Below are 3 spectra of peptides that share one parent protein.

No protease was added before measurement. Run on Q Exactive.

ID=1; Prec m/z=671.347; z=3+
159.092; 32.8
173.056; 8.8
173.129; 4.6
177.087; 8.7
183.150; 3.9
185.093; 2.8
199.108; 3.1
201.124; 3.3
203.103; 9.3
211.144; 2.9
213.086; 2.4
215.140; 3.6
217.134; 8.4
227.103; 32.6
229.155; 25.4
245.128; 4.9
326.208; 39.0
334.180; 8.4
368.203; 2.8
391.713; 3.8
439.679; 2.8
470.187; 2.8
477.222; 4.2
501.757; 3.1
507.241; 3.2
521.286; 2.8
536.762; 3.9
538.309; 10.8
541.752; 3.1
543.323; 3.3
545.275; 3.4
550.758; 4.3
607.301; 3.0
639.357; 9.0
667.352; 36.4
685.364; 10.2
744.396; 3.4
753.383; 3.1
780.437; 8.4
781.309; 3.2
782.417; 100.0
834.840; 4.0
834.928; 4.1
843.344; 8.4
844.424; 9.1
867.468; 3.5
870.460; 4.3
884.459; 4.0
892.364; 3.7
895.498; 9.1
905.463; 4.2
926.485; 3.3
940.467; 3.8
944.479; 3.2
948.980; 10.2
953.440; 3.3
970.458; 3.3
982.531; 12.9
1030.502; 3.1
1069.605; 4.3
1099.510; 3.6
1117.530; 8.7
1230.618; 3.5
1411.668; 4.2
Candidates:
- FPLKEDNWSLPNRAVEP (0.99)
Peak labels: y6+ = 685.364, y7+ = 782.417, y7++ = 391.713, y8+ = 895.498, y9+ = 982.531, b2+ = 245.128, b7+ = 844.424, b8+ = 1030.502, b9+ = 1117.530, b10+ = 1230.618, b14++ = 834.928, b15++ = 884.459, b16++ = 948.980, y2-H2O+ = 227.103, y6-H2O+ = 667.352, y6-H2O++ = 334.180, b8-NH3++ = 507.241, b9-H2O+ = 1099.510, b9-NH3++ = 550.758, b10-NH3++ = 607.301, b16-NH3++ = 940.467, a2+ = 217.134, SL-CO internal = 173.129, PL-CO internal = 183.150, SL internal = 201.124, PL internal = 211.144, PNR internal = 368.203, PNRAV internal = 538.309, W immonium = 159.092

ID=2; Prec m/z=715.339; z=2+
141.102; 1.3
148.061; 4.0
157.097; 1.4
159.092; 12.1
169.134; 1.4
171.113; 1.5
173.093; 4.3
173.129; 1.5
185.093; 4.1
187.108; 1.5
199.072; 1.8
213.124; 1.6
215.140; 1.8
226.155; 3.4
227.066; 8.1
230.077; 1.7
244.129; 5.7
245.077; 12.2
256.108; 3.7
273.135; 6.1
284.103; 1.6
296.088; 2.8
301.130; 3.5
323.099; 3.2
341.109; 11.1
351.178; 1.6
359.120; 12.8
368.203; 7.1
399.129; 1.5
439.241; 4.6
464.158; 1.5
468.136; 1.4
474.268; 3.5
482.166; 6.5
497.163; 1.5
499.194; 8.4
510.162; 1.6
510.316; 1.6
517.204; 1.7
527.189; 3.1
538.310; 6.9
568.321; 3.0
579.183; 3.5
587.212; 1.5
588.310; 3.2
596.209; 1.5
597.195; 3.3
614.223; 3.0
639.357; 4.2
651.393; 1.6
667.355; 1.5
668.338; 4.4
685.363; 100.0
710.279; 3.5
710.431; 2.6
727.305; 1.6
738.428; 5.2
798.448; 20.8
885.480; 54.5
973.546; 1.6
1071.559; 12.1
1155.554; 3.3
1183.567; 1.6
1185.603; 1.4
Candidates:
- EDNWSLPNRAVE (0.99)
Peak labels: y1+ = 148.061, y4+ = 474.268, y5+ = 588.310, y6+ = 685.363, y7+ = 798.448, y8+ = 885.480, y9+ = 1071.559, y10+ = 1185.603, b2+ = 245.077, b3+ = 359.120, y6-H2O+ = 667.355, y6-NH3+ = 668.338, b2-H2O+ = 227.066, b3-H2O+ = 341.109, b4-H2O+ = 527.189, b5-H2O+ = 614.223, b6-H2O+ = 727.305, AV internal = 171.113, DN internal = 230.077, NW-CO internal = 273.135, NW internal = 301.130, PNR internal = 368.203, PNRA internal = 439.241, PNRAV internal = 538.310, W immonium = 159.092

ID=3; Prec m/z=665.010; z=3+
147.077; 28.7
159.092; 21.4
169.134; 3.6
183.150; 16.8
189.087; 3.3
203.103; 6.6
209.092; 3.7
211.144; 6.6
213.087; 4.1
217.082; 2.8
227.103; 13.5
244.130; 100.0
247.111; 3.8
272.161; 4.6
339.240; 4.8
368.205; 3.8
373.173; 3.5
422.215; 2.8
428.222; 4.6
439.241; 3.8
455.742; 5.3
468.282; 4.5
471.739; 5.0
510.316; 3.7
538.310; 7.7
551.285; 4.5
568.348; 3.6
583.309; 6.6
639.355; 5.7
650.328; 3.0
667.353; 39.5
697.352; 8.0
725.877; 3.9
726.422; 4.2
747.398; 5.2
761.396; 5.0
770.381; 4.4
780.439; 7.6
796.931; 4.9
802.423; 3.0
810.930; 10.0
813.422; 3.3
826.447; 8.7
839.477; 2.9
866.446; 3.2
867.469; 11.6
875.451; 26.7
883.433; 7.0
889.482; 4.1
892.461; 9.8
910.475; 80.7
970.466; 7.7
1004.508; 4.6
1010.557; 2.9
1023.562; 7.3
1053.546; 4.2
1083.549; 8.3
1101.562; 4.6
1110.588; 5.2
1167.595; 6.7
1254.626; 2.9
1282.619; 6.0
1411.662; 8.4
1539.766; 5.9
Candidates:
- PLKEDNWSLPNRAVEPQ (0.99)
Peak labels: y1+ = 147.077, y2+ = 244.130, y3+ = 373.173, y7+ = 813.422, y8+ = 910.475, y8++ = 455.742, y9+ = 1023.562, y10+ = 1110.588, b2+ = 211.144, b3+ = 339.240, b4+ = 468.282, b5+ = 583.309, b6+ = 697.352, b7+ = 883.433, b8+ = 970.466, b9+ = 1083.549, b12++ = 725.877, b13++ = 761.396, b14++ = 810.930, b15++ = 875.451, y2-NH3+ = 227.103, y8-H2O+ = 892.461, b14-NH3++ = 802.423, b15-H2O++ = 866.446, a2+ = 183.150, PNR internal = 368.205, PNRA internal = 439.241, PNRAV internal = 538.310, PNRAVE internal = 667.353, W immonium = 159.092

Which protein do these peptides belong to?
Phospholipid transfer protein (Pltp, P55065, Mus musculus).

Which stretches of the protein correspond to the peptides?
FPLKEDNWSLPNRAVEP (239-255), PLKEDNWSLPNRAVEPQ (240-256), EDNWSLPNRAVE (243-254).

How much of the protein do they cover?
4% of the protein: 18 of 493 residues.